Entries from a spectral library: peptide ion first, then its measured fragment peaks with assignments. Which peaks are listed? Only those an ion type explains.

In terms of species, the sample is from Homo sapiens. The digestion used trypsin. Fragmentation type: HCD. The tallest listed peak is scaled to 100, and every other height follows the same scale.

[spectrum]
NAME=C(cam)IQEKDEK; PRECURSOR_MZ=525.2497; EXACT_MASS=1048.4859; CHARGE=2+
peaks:
101.07 ... 4% (Q immonium)
129.10 ... 56% (y1-H2O)
130.09 ... 14% (y1-NH3)
133.04 ... 13% (a1)
147.11 ... 14% (y1)
246.13 ... 100% (a2)
258.15 ... 33% (y2-H2O)
274.12 ... 15% (b2)
276.16 ... 16% (y2)
391.19 ... 8% (y3)
402.18 ... 4% (b3)
516.75 ... 8% (prec-NH3++)
648.32 ... 11% (y5)
659.31 ... 4% (b5)
758.36 ... 11% (y6-H2O)
759.36 ... 23% (y6-NH3)
774.35 ... 12% (b6)
776.38 ... 18% (y6)
Match confidence: 0.90

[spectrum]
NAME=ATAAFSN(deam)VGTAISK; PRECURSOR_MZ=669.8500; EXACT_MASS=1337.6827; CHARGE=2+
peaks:
120.08 ... 18% (F immonium)
145.10 ... 13% (a2)
147.11 ... 10% (y1)
155.08 ... 30% (b2-H2O)
173.09 ... 22% (b2)
226.12 ... 82% (b3-H2O)
234.14 ... 19% (y2)
244.13 ... 36% (b3)
287.17 ... 15% (a4)
315.17 ... 23% (b4)
347.23 ... 11% (y3)
418.26 ... 11% (y4)
444.22 ... 5% (b5-H2O)
576.33 ... 47% (y6)
675.40 ... 28% (y7)
790.43 ... 36% (y8)
877.46 ... 100% (y9)
1006.52 ... 6% (y10-H2O)
1024.53 ... 84% (y10)
1095.57 ... 35% (y11)
1166.61 ... 32% (y12)
Match confidence: 0.99